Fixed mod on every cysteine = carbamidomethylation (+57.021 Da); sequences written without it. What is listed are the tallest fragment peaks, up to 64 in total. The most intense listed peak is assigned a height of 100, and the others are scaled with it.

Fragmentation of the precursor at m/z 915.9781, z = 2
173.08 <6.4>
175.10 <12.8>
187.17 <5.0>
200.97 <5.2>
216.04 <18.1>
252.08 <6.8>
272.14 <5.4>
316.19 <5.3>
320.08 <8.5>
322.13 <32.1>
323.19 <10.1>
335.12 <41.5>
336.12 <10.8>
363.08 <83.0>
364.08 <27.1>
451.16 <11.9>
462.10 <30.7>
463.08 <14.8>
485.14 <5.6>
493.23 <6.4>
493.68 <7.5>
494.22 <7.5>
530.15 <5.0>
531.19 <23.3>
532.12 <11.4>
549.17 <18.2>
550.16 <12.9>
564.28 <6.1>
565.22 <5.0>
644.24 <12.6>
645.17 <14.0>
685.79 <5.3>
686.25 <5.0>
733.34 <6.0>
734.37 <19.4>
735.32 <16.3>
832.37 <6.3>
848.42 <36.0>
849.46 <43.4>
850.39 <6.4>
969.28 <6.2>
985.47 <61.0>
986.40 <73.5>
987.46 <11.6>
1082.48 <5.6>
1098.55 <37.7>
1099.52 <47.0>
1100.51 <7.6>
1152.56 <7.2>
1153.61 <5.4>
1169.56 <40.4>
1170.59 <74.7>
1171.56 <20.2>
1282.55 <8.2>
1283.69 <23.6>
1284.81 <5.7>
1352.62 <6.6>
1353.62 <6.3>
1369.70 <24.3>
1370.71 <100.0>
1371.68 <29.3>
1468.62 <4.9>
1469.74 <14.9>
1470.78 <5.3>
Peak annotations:
175.10	y1
322.13	y2
451.16	y3
564.28	y4
734.37	y6
848.42	y7
985.47	y8
493.68	y8++
1098.55	y9
1169.56	y10
1282.55	y11
1369.70	y12
685.79	y12++
216.04	b2
363.08	b3
462.10	b4
549.17	b5
733.34	b7
1152.56	y10-NH3
531.19	b5-H2O
644.24	b6-H2O
335.12	a3
364.08	b3 isotope
1153.61	y10-NH3 isotope
Ranking:
* [Carbamyl]-GDFVSLALHNGLLEFR (75%)
Measured neutral mass: 1829.942 Da

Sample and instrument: The protease here was trypsin. Fragmented by HCD. Fragment masses are of low resolution, good to about 0.5 m/z.